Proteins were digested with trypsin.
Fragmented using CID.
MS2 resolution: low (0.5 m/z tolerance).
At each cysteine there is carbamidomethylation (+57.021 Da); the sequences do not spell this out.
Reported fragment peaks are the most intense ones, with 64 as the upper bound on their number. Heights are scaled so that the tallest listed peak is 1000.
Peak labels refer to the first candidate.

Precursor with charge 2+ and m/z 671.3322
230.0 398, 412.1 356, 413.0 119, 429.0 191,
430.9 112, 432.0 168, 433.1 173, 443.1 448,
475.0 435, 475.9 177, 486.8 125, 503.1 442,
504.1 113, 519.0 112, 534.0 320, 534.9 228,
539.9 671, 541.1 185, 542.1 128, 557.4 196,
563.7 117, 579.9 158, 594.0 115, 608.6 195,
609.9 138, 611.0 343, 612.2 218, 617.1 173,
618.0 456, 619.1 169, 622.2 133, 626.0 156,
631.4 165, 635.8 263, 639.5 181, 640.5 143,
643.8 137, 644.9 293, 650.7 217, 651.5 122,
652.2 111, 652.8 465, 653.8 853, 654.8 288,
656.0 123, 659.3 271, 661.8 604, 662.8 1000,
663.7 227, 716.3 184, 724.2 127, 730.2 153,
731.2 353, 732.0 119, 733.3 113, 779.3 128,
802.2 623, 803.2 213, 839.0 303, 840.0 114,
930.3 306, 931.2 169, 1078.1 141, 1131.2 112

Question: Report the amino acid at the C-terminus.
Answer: Arginine [R].

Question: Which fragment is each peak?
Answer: 432.0: y4 | 503.1: y5 +A | 618.0: y6 +D | 731.2: y7 +L | 802.2: y8 +A | 930.3: y9 +Q | 534.0: y10(2+) +H | 412.1: b3 +[Gln->pyro-Glu]-QYH | 539.9: b4 +Q | 611.0: b5 +A | 724.2: b6 +L | 839.0: b7 +D | 594.0: b5-NH3 | 413.0: b3+i | 504.1: y5+i | 541.1: b4+i | 619.1: y6+i | 732.0: y7+i | 803.2: y8+i | 840.0: b7+i | 931.2: y9+i

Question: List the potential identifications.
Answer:
1) [Gln->pyro-Glu]-QYHQALDASVAR (almost certain)